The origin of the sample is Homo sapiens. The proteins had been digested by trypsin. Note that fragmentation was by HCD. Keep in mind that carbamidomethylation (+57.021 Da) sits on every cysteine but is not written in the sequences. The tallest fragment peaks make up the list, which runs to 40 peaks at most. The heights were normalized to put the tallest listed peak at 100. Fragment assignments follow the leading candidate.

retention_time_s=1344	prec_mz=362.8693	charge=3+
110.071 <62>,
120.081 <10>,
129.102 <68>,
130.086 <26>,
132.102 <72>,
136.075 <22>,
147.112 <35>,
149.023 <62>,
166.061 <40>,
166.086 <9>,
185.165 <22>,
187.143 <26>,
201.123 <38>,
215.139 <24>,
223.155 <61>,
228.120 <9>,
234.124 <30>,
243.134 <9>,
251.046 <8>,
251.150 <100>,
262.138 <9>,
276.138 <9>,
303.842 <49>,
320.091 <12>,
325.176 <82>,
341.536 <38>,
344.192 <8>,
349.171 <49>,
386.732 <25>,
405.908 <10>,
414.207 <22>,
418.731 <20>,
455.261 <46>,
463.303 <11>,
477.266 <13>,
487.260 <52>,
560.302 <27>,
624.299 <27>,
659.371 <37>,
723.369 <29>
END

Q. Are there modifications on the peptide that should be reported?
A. Yes. Modification list: oxidation on M5.

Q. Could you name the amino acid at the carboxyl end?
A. K = lysine.

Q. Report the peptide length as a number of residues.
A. A total of 9 residues.

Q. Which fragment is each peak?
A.
110.071 imm. H
129.102 y1-H2O
130.086 y1-NH3
147.112 y1
166.086 y3-H2O++
223.155 a2
251.150 b2
262.138 y2
325.176 y8+++
341.536 parent-CH4SO+++
349.171 y3
386.732 y7-CH4SO++
418.731 y7++
455.261 y8-CH4SO++
463.303 b4
477.266 y4
487.260 y8++
560.302 y5-CH4SO
624.299 y5
659.371 y6-CH4SO
723.369 y6

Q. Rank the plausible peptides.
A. IHIVM[+15.9949]KSDK (confidence 99%)